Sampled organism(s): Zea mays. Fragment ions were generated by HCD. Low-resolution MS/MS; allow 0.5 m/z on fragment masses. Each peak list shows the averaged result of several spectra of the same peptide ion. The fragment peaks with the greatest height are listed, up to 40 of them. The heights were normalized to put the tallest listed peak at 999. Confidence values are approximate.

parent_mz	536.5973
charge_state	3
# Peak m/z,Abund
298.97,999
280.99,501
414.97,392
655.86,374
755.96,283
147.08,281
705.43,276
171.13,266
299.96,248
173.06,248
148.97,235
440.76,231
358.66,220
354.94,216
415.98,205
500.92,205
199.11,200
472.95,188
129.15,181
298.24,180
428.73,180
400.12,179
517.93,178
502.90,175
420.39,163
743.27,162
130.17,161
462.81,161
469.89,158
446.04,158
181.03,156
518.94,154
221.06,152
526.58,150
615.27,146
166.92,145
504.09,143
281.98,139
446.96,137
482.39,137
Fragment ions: 129.15 y1-H2O, 147.08 y1, 171.13 a2, 181.03 b2-H2O, 199.11 b2, 298.24 b3, 400.12 y4, 440.76 y8²⁺, 615.27 y6, 655.86 y12²⁺, 705.43 y13²⁺, 743.27 y7, 755.96 y14²⁺
Match: PTVSNNDHQSQGPVK, very high, 99%
Mods: none
Intensity explained: 32%